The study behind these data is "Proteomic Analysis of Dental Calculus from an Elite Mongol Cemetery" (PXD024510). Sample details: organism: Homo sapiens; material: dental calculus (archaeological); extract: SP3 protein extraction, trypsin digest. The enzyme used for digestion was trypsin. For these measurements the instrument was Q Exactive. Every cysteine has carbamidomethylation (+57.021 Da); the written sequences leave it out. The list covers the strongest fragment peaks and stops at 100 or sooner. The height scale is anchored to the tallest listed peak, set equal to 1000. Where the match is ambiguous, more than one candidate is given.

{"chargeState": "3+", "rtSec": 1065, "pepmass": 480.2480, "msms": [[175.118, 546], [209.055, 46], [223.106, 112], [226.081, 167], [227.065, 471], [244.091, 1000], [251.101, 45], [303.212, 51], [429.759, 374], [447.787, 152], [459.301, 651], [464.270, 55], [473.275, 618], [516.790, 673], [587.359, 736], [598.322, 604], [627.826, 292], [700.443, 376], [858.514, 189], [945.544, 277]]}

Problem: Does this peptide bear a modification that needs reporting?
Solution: No modification to report.

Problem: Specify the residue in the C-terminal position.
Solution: Arginine [R].

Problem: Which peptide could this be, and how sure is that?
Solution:
- DQYSSGTIQGVKR (prob. 0.99)

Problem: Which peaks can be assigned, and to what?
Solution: 244.091 is b2 | 587.359 is y5 | 516.790 is y10++ | 459.301 is y4 | 473.275 is y9++ | 598.322 is y11++ | 175.118 is y1 | 227.065 is b2-NH3 | 700.443 is y6 | 429.759 is y8++ | 945.544 is y9 | 858.514 is y8 | 226.081 is b2-H2O | 223.106 is internal YS-CO | 464.270 is y9-H2O++ | 303.212 is y2 | 251.101 is internal YS

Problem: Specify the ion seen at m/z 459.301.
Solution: m/z 459.301: y4, the last 4 residues (GVKR), charge 1+.